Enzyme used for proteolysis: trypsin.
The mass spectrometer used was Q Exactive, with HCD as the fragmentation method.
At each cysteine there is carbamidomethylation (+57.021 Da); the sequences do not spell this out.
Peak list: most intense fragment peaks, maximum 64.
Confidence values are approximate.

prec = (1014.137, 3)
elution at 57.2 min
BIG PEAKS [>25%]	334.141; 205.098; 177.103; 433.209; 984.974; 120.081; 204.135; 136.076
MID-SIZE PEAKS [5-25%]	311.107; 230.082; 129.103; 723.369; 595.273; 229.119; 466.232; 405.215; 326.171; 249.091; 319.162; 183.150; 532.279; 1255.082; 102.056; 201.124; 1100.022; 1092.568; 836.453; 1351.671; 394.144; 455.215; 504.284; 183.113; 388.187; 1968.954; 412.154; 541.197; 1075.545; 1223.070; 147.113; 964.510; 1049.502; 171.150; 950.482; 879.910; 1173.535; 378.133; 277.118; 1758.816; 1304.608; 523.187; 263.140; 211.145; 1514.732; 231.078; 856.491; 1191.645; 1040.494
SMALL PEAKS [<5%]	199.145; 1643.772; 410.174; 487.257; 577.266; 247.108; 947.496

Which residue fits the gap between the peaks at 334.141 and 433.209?
The spacing comes out at 99.068. That corresponds to valine (V), residue mass 99.068.

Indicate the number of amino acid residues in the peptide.
25 amino acid residues.

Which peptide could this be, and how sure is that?
GFEVVYM[Oxidation]TEPIDEYCVQQLKEFDGK
Reliability: firm
Other contenders: none

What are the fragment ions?
102.056 [immonium E], 120.081 [immonium F], 129.103 [y1-H2O], 136.076 [immonium Y], 147.113 [y1], 171.150 [internal-VV-CO], 177.103 [a2], 183.150 [internal-PI-CO], 199.145 [internal-VV], 201.124 [internal-EV-CO], 204.135 [y2], 205.098 [b2], 211.145 [internal-PI], 229.119 [internal-EV], 231.078 [internal-M[Oxidation]T-H2O], 249.091 [internal-M[Oxidation]T], 263.140 [internal-VY], 277.118 [internal-FE], 311.107 [internal-YM[Oxidation]], 319.162 [y3], 326.171 [internal-PID], 334.141 [b3], 378.133 [internal-M[Oxidation]TE], 394.144 [internal-YM[Oxidation]T-H2O], 405.215 [a4], 410.174 [internal-VYM[Oxidation]], 412.154 [internal-YM[Oxidation]T], 433.209 [b4], 455.215 [internal-EPID], 466.232 [y4], 504.284 [a5], 532.279 [b5], 541.197 [internal-YM[Oxidation]TE], 577.266 [y5-H2O], 595.273 [y5], 723.369 [y6], 836.453 [y7], 879.910 [y14++], 947.496 [y8-NH3], 964.510 [y8], 984.974 [y16++], 1040.494 [y17-H2O++], 1049.502 [y17++], 1075.545 [y9-NH3], 1092.568 [y9], 1100.022 [y18++], 1173.535 [y19++], 1191.645 [y10], 1223.070 [y20-CH4SO++], 1255.082 [y20++], 1304.608 [y21++], 1351.671 [y11], 1514.732 [y12], 1643.772 [y13], 1758.816 [y14], 1968.954 [y16]

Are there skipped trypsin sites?
1: after K20.

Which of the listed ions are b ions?
b2, b3, b4 and b5.

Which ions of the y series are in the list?
y1, y2, y3, y4, y5, y6, y7, y8, y9, y10, y11, y12, y13, y14, y16, y17, y18, y19, y20 and y21.

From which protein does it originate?
Heat shock protein HSP 90-beta (HSP90AB1, P08238, Homo sapiens), residues 507 to 531 (not unique: other genes encoding it, 1).